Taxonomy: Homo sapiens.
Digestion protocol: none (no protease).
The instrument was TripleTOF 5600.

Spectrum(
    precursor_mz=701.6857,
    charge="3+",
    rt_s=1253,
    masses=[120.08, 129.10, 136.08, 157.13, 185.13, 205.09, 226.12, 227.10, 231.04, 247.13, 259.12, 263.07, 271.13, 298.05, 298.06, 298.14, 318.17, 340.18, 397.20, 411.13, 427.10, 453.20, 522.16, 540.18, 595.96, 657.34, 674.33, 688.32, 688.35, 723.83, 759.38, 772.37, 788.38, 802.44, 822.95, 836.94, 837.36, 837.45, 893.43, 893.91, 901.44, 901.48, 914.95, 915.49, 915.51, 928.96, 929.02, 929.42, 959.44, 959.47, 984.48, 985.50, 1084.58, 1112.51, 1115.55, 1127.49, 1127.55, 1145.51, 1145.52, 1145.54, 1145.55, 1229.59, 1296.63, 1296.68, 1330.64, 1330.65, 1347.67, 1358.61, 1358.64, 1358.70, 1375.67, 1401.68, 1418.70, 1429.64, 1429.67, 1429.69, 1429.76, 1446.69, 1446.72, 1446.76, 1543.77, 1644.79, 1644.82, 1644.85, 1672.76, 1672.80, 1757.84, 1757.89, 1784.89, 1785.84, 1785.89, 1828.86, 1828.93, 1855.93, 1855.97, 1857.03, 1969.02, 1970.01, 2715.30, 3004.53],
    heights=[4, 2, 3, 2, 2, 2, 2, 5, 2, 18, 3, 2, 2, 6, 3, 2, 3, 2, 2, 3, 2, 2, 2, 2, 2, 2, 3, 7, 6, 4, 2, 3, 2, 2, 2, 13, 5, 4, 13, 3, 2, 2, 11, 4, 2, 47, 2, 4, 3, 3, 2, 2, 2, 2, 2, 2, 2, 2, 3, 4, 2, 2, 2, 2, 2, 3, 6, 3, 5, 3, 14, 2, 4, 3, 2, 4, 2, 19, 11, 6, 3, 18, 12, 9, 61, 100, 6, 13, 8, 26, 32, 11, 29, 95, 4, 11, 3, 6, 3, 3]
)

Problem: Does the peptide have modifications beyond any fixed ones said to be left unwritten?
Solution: None to report.

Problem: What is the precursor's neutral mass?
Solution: From (m/z − 1.00728) × 3 we get 2102.035 Da.

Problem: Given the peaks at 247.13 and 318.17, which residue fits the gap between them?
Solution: The observed gap, 71.04, agrees with the residue mass of alanine (A), 71.04.

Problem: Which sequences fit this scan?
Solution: GFIQDRAGRMGGEAPELALD (0.99)

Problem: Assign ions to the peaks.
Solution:
immonium F: 120.08
b2: 205.09
y2: 247.13
internal-EAP: 298.14
y3: 318.17
internal-PEL: 340.18
y17+++: 595.96
y6: 657.34
b13++: 688.32
b14++: 723.83
b15++: 772.37
b7: 788.38
b17++: 893.43
b18++: 928.96
b9-NH3: 984.48
b19++: 985.50
b10-NH3: 1115.55
b12-NH3: 1229.59
a13: 1347.67
b13-NH3: 1358.64
b13: 1375.67
a14: 1418.70
b14-NH3: 1429.67
b14: 1446.69
b15: 1543.77
a16: 1644.79
b16: 1672.80
a17: 1757.89
y17: 1785.84
b17: 1785.89
b19: 1970.01